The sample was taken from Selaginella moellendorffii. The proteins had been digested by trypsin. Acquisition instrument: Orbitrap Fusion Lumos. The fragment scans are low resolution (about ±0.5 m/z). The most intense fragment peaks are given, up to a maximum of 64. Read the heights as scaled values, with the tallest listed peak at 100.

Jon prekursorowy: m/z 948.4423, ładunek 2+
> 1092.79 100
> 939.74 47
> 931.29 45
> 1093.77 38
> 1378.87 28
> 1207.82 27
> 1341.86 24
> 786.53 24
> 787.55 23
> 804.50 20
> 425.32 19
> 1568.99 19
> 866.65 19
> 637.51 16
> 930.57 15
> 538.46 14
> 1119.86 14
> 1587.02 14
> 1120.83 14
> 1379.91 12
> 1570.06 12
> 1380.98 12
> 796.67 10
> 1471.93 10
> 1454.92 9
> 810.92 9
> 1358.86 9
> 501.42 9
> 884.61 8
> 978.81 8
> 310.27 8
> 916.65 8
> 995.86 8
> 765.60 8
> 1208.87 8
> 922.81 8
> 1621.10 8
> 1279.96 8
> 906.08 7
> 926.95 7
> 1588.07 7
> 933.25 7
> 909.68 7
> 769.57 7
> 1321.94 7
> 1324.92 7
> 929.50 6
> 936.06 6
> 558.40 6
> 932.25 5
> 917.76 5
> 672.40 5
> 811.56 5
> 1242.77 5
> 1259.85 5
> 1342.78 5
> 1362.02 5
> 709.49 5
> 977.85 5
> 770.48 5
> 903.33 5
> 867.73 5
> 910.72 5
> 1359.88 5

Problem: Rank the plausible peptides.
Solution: QFGGQGNDPETQVIDYK (very high)

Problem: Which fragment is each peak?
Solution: 1092.79 [y9], 939.74 [p-H2O^2], 1093.77 [y9 M+1], 1378.87 [y12], 1207.82 [y10], 786.53 [b8-H2O], 804.50 [b8], 425.32 [y3], 866.65 [y7], 637.51 [y5], 538.46 [y4], 1587.02 [b15], 1379.91 [y12 M+1], 1471.93 [b14], 1454.92 [b14-NH3], 810.92 [y15^2], 1358.86 [b13], 501.42 [b5-NH3], 884.61 [y16^2 or b9-NH3], 310.27 [y2], 995.86 [y8], 765.60 [y6], 1208.87 [y10 M+1], 1588.07 [b15 M+1], 1321.94 [y11], 558.40 [b6-NH3], 672.40 [b7-NH3], 1242.77 [b12-NH3], 1259.85 [b12], 867.73 [y7 M+1], 1359.88 [b13 M+1]

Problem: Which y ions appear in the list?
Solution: y2, y3, y4, y5, y6, y7, y8, y9, y10, y11, y12 and y15.

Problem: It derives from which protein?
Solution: Acyl-coenzyme A oxidase (SELMODRAFT_442553, D8RTZ2), residues 315 to 331; it is shared, with other genes numbering 1.

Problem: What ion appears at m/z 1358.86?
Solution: The peak at m/z 1358.86 is b13: the first 13 residues (QFGGQGNDPETQV), charge 1+.

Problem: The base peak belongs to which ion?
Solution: The peak at m/z 1092.79 is the ion y9, which here means the last 9 residues (PETQVIDYK), charge 1+.